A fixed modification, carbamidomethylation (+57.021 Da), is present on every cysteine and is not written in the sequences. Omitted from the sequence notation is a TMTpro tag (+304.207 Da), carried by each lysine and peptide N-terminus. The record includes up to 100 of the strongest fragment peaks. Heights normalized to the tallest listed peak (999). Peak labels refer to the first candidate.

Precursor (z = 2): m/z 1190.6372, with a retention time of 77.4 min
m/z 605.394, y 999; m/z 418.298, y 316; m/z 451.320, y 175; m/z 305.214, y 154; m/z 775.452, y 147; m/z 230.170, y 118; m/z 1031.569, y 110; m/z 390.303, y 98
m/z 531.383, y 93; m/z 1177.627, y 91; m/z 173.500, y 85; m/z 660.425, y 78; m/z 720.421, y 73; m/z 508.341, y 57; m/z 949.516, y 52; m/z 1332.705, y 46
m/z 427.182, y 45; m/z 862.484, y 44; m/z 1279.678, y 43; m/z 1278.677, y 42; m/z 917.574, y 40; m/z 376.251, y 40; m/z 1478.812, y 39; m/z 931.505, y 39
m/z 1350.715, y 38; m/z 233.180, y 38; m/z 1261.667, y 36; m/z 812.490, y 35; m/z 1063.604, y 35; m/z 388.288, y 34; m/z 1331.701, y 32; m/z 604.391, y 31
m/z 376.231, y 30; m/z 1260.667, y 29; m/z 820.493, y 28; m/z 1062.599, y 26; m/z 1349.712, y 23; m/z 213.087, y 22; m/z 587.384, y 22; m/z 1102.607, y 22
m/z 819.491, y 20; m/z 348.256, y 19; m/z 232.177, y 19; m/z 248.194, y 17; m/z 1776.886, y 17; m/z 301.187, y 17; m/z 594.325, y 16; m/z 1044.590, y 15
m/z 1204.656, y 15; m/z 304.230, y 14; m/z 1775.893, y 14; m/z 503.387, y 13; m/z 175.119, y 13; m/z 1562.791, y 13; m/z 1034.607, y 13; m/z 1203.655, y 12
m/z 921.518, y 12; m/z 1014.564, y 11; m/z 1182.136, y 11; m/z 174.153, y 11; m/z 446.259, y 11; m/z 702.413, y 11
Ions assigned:
* 451.320 = y1
* 508.341 = y2
* 605.394 = y3
* 720.421 = y4
* 819.491 = y5
* 1031.569 = y7
* 1102.607 = y8
* 1203.655 = y9
* 418.298 = b1
* 531.383 = b2
* 660.425 = b3
* 775.452 = b4
* 862.484 = b5
* 949.516 = b6
* 1062.599 = b7
* 1177.627 = b8
* 1278.677 = b9
* 1349.712 = b10
* 1775.893 = b14
* 587.384 = y3-H2O
* 702.413 = y4-H2O
* 931.505 = b6-H2O
* 1044.590 = b7-H2O
* 1260.667 = b9-H2O
* 1331.701 = b10-H2O
* 390.303 = a1
* 503.387 = a2
* 921.518 = a6
* 1034.607 = a7
* 1182.136 = parent-NH3 2+
* 213.087 = int PD
* 427.182 = int PDVD
* 305.214 = whole tag
* 1063.604 = b7 isotope
* 1204.656 = y9 isotope
* 1261.667 = b9-H2O isotope
* 1279.678 = b9 isotope
* 1332.705 = b10-H2O isotope
* 1776.886 = b14 isotope
Shortlist:
* LLEDSSLDTAPDVDPGK [secure, 99%]
PTMs: only the fixed ones; Chemical formula: C91[13C]14H172N20[15N]4O37; Cleavages seen: 15 of 16; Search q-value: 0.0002; Protein: RAS protein activator like 1 (Rasal1, D3ZHY9)

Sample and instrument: Organism: Rattus norvegicus. Sample conditions: material: whole brain. Peptides were produced with trypsin as the protease. The peptide ions were fragmented by HCD; the mass spectrometer was Orbitrap Fusion.